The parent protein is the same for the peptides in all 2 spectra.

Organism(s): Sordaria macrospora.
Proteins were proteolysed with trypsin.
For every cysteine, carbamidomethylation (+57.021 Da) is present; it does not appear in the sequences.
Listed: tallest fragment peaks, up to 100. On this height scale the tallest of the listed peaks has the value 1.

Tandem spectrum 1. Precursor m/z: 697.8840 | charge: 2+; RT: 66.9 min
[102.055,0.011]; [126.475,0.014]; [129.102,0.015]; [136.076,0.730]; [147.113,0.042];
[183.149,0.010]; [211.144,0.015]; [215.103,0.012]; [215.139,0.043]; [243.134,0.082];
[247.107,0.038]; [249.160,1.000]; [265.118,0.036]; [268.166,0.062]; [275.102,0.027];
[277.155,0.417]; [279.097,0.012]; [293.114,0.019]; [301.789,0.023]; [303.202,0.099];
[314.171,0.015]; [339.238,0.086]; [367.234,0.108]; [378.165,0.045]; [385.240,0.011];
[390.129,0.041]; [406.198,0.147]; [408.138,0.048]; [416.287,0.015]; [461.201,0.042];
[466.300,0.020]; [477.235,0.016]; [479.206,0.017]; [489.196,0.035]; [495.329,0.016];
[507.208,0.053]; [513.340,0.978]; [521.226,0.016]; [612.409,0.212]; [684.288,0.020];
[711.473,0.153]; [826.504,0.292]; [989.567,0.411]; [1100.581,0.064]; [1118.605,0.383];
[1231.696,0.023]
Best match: YLEYDVVPLGVK (0.99)
Ions assigned:
m/z 147.113: y1
m/z 303.202: y3
m/z 416.287: y4
m/z 513.340: y5
m/z 612.409: y6
m/z 711.473: y7
m/z 826.504: y8
m/z 989.567: y9
m/z 1118.605: y10
m/z 1231.696: y11
m/z 277.155: b2
m/z 406.198: b3
m/z 684.288: b5
m/z 129.102: y1-H2O
m/z 249.160: a2
m/z 183.149: PL-CO internal
m/z 211.144: PL internal
m/z 215.103: DV internal
m/z 215.139: LE-CO internal
m/z 243.134: LE internal
m/z 265.118: EY-CO internal
m/z 268.166: PLG internal
m/z 275.102: EY-H2O internal
m/z 279.097: YD internal
m/z 293.114: EY internal
m/z 314.171: DVV internal
m/z 367.234: VPLG internal
m/z 378.165: YDV internal
m/z 390.129: EYD-H2O internal
m/z 408.138: EYD internal
m/z 477.235: YDVV internal
m/z 507.208: EYDV internal
m/z 521.226: LEYD internal
m/z 102.055: imm(E)
m/z 136.076: imm(Y)

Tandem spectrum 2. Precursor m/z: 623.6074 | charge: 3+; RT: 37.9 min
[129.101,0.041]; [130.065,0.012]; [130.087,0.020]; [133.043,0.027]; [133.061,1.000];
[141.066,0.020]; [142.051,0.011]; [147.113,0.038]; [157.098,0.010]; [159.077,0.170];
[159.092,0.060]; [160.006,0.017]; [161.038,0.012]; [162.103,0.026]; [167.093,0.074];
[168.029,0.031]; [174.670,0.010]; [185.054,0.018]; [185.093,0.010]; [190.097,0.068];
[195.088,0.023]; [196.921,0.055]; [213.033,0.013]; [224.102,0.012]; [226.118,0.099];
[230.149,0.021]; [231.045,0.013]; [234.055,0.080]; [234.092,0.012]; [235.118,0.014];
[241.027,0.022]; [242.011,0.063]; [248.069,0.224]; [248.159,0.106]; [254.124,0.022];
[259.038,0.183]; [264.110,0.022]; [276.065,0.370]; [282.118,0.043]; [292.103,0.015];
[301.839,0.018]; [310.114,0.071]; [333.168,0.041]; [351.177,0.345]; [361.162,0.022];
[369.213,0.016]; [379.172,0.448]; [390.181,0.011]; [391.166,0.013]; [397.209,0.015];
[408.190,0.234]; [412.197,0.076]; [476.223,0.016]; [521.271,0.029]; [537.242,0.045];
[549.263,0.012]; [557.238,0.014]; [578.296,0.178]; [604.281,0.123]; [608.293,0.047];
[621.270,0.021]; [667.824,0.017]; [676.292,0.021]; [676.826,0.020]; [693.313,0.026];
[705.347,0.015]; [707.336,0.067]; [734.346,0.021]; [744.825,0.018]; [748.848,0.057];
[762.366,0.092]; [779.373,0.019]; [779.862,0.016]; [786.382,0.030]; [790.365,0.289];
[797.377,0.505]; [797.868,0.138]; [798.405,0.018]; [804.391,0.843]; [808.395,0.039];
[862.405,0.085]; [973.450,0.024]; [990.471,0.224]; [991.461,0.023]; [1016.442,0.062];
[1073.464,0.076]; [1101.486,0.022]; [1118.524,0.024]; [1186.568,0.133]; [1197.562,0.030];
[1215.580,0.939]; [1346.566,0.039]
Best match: DCPSGHPQWPEGICTK (0.99)
Ions assigned:
m/z 147.113: y1
m/z 248.159: y2
m/z 408.190: y3
m/z 521.271: y4
m/z 578.296: y5
m/z 707.336: y6
m/z 804.391: y7
m/z 990.471: y8
m/z 1118.524: y9
m/z 1215.580: y10
m/z 608.293: y10²⁺
m/z 676.826: y11²⁺
m/z 748.848: y13²⁺
m/z 797.377: y14²⁺
m/z 276.065: b2
m/z 129.101: y1-H2O
m/z 130.087: y1-NH3
m/z 230.149: y2-H2O
m/z 390.181: y3-H2O
m/z 391.166: y3-NH3
m/z 786.382: y7-H2O
m/z 973.450: y8-NH3
m/z 1197.562: y10-H2O
m/z 667.824: y11-H2O²⁺
m/z 248.069: a2
m/z 157.098: PS-CO internal
m/z 167.093: GH-CO internal
m/z 185.093: PS internal
m/z 195.088: GH internal
m/z 226.118: PQ internal
m/z 235.118: HP internal
m/z 264.110: SGH-H2O internal
m/z 282.118: SGH internal
m/z 379.172: PSGH internal
m/z 397.209: PEGI internal
m/z 412.197: PQW internal
m/z 476.223: PSGHP internal
m/z 557.238: PEGIC internal
m/z 604.281: PSGHPQ internal
m/z 133.043: imm(C(cam))
m/z 159.092: imm(W)

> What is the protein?
Nuclear protein localization protein 4 (SMACR_04337, A0A8S9A514).

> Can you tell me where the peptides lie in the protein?
DCPSGHPQWPEGICTK (230-245), YLEYDVVPLGVK (294-305).

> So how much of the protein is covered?
They account for 28 of the protein's 601 residues (5%).